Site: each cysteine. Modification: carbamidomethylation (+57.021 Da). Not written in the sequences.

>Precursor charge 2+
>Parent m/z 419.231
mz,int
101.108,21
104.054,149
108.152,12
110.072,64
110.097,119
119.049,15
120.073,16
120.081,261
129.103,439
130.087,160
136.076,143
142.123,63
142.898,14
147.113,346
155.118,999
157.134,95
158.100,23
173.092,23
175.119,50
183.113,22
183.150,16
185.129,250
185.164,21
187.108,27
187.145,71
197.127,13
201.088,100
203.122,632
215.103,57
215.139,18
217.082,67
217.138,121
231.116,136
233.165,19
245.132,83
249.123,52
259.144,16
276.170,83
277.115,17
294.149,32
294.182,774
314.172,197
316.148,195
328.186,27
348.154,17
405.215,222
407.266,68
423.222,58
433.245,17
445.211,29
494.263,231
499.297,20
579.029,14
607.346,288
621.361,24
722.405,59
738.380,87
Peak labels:
m/z 147.113: y1 +K
m/z 294.182: y2 +F
m/z 423.222: y3 +E
m/z 494.263: y4 +A
m/z 607.346: y5 +L
m/z 738.380: y6 +M
m/z 231.116: b2 +VM
m/z 129.103: y1-18
m/z 130.087: y1-17
m/z 276.170: y2-18
m/z 405.215: y3-18
m/z 203.122: a2
m/z 157.134: int(LA-28)
m/z 173.092: int(AE-28)
m/z 185.129: int(LA)
m/z 201.088: int(AE)
m/z 217.138: int(ML-28)
m/z 245.132: int(ML)
m/z 314.172: int(LAE)
m/z 348.154: int(AEF)
m/z 445.211: int(MLAE)
m/z 101.108: Imm-K
m/z 104.054: Imm-M
m/z 120.081: Imm-F
Matches:
1) VMLAEFK - 99%
Modified residues: none | Theoretical neutral mass: 836.4466 Da | Share of listed intensity explained: 67% | Bonds covered: 6 of 6 | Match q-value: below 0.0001 | Protein's organism: Neurospora crassa | Observed mass: 836.447 Da | Residues the ladder does not order: none

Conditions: Sample: Neurospora crassa. Experimental condition: strain: FGSC 2489; genotype: wild type; medium: Vogel's salts, pre-grown on 2% sucrose; treatment: D-galacturonic acid + L-rhamnose; dose: 1 mM each; time: 2 minute. Proteins were digested with trypsin. Mass spectrometer: Q Exactive.